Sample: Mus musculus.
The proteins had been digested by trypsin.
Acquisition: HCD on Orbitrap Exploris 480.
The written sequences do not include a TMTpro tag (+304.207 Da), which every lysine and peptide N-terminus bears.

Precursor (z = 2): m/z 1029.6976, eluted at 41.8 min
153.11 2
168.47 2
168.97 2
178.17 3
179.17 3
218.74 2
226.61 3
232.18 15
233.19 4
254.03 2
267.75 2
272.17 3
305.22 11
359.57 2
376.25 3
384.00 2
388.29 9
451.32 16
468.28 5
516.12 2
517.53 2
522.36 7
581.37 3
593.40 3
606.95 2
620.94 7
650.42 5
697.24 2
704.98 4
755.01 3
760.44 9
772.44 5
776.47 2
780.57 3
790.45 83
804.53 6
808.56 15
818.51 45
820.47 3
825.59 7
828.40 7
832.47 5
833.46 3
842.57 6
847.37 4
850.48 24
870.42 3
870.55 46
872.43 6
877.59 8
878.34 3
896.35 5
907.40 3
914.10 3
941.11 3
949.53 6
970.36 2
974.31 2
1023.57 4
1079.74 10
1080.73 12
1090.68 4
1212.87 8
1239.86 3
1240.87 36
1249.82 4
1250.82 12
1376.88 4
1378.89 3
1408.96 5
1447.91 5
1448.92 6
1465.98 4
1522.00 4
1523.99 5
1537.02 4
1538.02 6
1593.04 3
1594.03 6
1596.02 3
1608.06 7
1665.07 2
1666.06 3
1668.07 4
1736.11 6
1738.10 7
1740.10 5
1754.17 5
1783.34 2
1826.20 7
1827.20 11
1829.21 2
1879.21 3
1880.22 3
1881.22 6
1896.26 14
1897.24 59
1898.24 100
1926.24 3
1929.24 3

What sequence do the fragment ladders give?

Precursor: m/z 1029.6976; charge: 2+; neutral mass: 2057.381 Da.

Reading from the C-terminal end, the y series starts at water plus a proton (19.018):
y1 451.32: +432.30 = K(+304.21)
y2 522.36: +71.04 = A
y3 593.40: +71.04 = A
y4 650.42: +57.02 = G
y6 818.51: +168.09 = a gap (could be A + P, in either order)
y7 1250.82: +432.31 = K(+304.21)
Delta mass, final y ion to intact peptide (MH+): 807.57 = a gap, not read here

From the N-terminus, the b series, with one proton (1.007) as its origin:
b1 376.25: +375.24 = A with the terminal +304.21
b2 808.56: +432.31 = K(+304.21)
b3 1240.87: +432.31 = K(+304.21)
b5 1408.96: +168.09 = a gap (could be A + P, in either order)
b6 1465.98: +57.02 = G
b7 1537.02: +71.04 = A
b8 1608.06: +71.04 = A
How far from the last b ion to MH+ minus water? 432.32 = K(+304.21)

Reading, N- to C-terminus: AKK(168.09 Da)GAAK (unresolved stretches are given as masses).

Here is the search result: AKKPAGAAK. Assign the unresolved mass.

The gap of 168.09 is PA, calculated 168.090.
Total: 2057.347 Da calculated, 2057.381 Da from the precursor.

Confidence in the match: 90%
Peak labels:
818.51: y6
1240.87: b3
451.32: y1
808.56: b2
1250.82: y7
305.22: cleaved tag
1212.87: a3
1608.06: b8
522.36: y2
1538.02: b7 13C
804.53: b8++
1408.96: b5
650.42: y4
1537.02: b7
1465.98: b6
704.98: b5++
593.40: y3
780.57: a2
376.25: b1